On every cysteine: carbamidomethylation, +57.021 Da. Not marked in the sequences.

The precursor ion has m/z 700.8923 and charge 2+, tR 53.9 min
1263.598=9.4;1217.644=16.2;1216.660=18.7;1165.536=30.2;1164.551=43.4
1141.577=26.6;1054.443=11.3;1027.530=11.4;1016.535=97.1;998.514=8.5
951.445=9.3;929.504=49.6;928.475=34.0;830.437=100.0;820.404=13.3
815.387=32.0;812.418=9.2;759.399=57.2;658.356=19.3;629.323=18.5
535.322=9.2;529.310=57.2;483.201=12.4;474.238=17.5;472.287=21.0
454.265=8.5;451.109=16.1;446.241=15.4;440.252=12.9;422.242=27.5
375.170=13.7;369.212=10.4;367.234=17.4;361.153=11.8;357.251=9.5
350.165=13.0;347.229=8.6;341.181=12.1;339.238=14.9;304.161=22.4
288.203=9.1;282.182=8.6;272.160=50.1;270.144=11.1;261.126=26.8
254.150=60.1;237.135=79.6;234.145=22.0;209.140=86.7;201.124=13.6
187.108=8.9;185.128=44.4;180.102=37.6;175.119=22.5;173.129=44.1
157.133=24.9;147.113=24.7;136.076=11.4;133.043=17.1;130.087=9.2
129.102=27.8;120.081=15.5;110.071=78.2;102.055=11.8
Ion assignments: 175.119 [y1 +R], 472.287 [y4 +PVT], 529.310 [y5 +G], 658.356 [y6 +E], 759.399 [y7 +T], 830.437 [y8 +A], 1016.535 [y10 +SV], 1216.660 [y12 +SI], 185.128 [b2 +LA], 272.160 [b3 +S], 254.150 [b3-H2O], 367.234 [b4-H2O], 454.265 [b5-H2O], 157.133 [a2], 102.055 [imm E]
Match: LASISVATEGPVTR [high]
Formula: C60H105N17O21; Monoisotopic mass: 1399.7671 Da; Precursor mass error: +2.1 ppm; Matched intensity: 36%; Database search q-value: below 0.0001; Source protein: Cortactin-binding protein 2 (Cttnbp2, B9EJA2); Protein positions: 289-302; Neutral mass: 1399.770 Da; Stretches of unproven order: L1-A2, S5-V6, P11-T13
Likely co-fragmented peptide: IM[Oxidation]NVIGEPIDER (2+), giving 261.126 [b2], 304.161 [y2], 375.170 [b3], 474.238 [b4], 629.323 [y5], 815.387 [y7], 928.475 [y8], 1141.577 [y10]

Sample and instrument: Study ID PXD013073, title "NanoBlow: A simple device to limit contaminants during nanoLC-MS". In terms of species, the sample is from Mus musculus. Sample conditions: material: brain tryptic digest; dose: 100 ng peptide injected. Cleaved with trypsin. The instrument in this experiment was Q Exactive; ions were fragmented by HCD.